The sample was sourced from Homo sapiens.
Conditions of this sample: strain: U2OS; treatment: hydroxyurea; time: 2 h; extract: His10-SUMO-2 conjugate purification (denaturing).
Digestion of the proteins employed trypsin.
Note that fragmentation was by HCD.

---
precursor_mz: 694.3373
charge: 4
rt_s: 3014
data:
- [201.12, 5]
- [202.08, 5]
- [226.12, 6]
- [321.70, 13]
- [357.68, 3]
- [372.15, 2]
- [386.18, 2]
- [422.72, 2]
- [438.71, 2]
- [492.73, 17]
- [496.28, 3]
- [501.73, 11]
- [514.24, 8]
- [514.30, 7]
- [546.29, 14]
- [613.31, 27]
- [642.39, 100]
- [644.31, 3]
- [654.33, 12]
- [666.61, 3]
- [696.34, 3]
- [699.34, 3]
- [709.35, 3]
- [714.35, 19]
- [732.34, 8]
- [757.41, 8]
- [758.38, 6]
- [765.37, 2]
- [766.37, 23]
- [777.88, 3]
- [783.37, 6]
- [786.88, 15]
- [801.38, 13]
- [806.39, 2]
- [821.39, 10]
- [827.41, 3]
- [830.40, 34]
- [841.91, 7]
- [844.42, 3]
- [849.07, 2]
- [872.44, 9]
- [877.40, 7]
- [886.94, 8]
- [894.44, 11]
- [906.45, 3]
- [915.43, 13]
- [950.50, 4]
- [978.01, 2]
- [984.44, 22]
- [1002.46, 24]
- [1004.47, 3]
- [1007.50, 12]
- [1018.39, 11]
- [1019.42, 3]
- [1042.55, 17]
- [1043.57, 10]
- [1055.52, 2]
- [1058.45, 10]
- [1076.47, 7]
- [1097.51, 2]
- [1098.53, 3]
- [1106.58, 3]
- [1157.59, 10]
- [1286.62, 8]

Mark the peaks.
642.39 y5 | 321.70 y5++ | 872.44 y7 +DD | 1042.55 y9 +GL | 1157.59 y10 +D | 1286.62 y11 +E | 786.88 y14++ +GTQ | 830.40 y15++ +S | 886.94 y16++ +L | 386.18 b3 +(carb)-DAR | 514.24 b4 +Q | 613.31 b5 +V | 714.35 b6 +T | 357.68 b6++ | 801.38 b7 +S | 915.43 b8 +N | 1002.46 b9 +S | 501.73 b9++ | 699.34 y12-NH3++ | 777.88 y14-H2O++ | 821.39 y15-H2O++ | 696.34 b6-H2O | 783.37 b7-H2O | 984.44 b9-H2O | 492.73 b9-H2O++ | 1098.53 b10-NH3 | 1058.45 b20-NH3++ | 202.08 a2 | 201.12 int. VT | 496.28 int. PRLE

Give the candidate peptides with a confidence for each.
(carb)-DARQVTSNSLSGTQEDGLDDPRLEK (confidence 0.99)

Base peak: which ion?
m/z 642.39 is assigned as y5, that is, the last 5 residues (PRLEK), charge 1+.